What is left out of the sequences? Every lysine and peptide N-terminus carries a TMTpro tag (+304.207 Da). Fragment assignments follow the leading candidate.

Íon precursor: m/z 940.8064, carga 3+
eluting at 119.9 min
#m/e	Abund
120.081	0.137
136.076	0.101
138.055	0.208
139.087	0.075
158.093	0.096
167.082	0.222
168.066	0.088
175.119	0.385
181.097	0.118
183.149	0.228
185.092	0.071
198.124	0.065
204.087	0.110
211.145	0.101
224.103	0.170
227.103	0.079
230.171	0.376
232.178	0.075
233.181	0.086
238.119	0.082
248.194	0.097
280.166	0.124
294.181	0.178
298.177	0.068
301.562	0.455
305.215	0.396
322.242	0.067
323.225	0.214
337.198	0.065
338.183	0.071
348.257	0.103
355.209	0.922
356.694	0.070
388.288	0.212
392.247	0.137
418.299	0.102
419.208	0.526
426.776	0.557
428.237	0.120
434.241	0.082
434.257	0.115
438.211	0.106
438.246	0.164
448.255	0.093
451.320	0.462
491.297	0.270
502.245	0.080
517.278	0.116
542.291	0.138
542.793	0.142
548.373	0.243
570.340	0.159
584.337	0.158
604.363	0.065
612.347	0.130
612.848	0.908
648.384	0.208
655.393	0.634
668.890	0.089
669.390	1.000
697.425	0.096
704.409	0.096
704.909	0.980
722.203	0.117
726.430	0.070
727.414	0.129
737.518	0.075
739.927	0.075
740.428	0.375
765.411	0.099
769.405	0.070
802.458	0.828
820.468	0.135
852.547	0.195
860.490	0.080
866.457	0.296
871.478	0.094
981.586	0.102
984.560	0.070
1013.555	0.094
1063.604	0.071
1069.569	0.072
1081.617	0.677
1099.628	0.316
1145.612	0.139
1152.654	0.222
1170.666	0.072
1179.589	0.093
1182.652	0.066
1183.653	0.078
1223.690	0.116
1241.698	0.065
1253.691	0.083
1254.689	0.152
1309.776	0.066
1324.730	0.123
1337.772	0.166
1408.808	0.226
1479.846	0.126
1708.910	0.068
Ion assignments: y1 175.119 | y3 419.208 | b1 737.518 | b2 852.547 | b2^2 426.776 | b3 981.586 | b3^2 491.297 | b4^2 584.337 | b5^2 612.848 | b6 1337.772 | b6^2 669.390 | b7 1408.808 | b7^2 704.909 | b8 1479.846 | b8^2 740.428 | y1-17 158.093 | y3-64 355.209 | y4-98 502.245 | y6-98^2 356.694 | y7-98 769.405 | y8-98 866.457 | a6 1309.776 | whole tag 305.215
Assignment: KDEWGLAAPIS[Phospho]PGPLT[Phospho]PM[Oxidation]R, probability 99%
Modifications: phosphorylation on S11, phosphorylation on T16 and oxidation on M18
Explained intensity: 41%
Bond coverage: 10 of 18
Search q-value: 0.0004
Organism: Mus musculus

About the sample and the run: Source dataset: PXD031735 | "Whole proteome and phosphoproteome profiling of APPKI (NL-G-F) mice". organism=Mus musculus. Experimental condition: material: brain. The enzyme used for digestion was trypsin. The measurements used Q Exactive HF as the mass spectrometer and HCD for fragmentation.